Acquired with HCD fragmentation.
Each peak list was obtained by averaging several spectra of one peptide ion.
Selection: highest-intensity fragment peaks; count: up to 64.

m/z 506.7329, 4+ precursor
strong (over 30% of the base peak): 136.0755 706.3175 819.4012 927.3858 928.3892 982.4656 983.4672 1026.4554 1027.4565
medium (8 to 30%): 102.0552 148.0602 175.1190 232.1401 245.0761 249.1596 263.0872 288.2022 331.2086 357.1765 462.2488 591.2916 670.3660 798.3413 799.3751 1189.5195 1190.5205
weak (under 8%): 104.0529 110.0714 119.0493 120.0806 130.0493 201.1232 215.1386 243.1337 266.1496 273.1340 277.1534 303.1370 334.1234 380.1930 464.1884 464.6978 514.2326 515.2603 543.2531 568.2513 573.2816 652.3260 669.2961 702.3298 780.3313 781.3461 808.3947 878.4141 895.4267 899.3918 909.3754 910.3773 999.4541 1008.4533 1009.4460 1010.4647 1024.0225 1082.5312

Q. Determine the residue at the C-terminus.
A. Arginine, R.

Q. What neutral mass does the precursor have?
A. M = (m/z − 1.00728) × 4 = 2022.902 Da.

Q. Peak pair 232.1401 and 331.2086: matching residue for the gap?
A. The spacing of 99.0685 matches valine (V), whose residue mass is 99.0684.

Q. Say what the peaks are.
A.
  102.0552 a1
  104.0529 immonium M
  110.0714 immonium H
  136.0755 immonium Y
  175.1190 y1
  215.1386 a2
  232.1401 y2
  243.1337 b2
  245.0761 DE internal
  249.1596 YL-CO internal
  277.1534 YL internal
  331.2086 y3
  380.1930 b3
  462.2488 y4
  573.2816 y5-H2O
  591.2916 y5
  706.3175 y6
  819.4012 y7
  982.4656 y8
  983.4672 y8 isotope

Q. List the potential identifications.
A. ELHGM[Oxidation]TEEVYLDEMVGR
How sure: 85%
Close rivals: ELHGMTEEVYLDEM[Oxidation]VGR (confidence 10%)
Localization is not certain.

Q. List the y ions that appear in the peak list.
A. y1, y2, y3, y4, y5, y6, y7 and y8.

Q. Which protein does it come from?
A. Inducible lysine decarboxylase (cadA, P0A9H3), residues 627 to 643.

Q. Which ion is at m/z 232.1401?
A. The peak at m/z 232.1401 is the ion y2, which here means the last 2 residues (GR), charge 1+.